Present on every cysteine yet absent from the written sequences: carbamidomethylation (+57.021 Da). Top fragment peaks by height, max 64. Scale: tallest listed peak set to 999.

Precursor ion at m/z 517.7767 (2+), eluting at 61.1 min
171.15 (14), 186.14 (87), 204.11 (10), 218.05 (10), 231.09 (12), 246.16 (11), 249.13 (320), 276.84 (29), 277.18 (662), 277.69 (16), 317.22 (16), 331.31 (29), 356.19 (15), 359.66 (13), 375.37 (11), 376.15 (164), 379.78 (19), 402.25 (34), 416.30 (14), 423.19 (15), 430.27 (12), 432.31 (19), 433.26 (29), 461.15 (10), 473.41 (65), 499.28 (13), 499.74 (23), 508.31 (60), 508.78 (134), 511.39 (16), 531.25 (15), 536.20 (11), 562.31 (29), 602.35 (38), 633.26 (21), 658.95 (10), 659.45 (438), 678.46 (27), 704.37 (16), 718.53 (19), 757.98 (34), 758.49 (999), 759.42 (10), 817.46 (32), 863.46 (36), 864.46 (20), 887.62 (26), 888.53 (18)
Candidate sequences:
1. FEVGEAALAK, near certain, 99%
Calculated monoisotopic mass: 1033.5444 Da; Explained intensity: 82%; Bonds covered: 8 of 9; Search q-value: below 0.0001; Source protein: CBS domain-containing protein (AB1Y20_017020, A0AB34IC73); Position in protein: 472-481; Precursor neutral mass: 1033.539 Da; Residues whose order the peaks leave open: A9-K10
Peak labels: y3 at 331.31, y4 at 402.25, y5 at 473.41, y6 at 602.35, y7 at 659.45, y8 at 758.49, y9 at 887.62, b2 at 277.18, b3 at 376.15, b4 at 433.26, b5 at 562.31, b6 at 633.26, b8 at 817.46, a2 at 249.13, parent-H2O²⁺ at 508.78, y8 isotope at 759.42

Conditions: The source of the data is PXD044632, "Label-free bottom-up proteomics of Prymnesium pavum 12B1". Sample source (organism): Prymnesium parvum. The sample: strain: 12B1; material: lyophilized cell pellet; extract: tryptic peptides (urea/SDS lysate). Proteolysis: trypsin. For these measurements the instrument was Orbitrap Fusion and fragmentation was done by CID. Expect fragment mass errors of up to 0.5 m/z.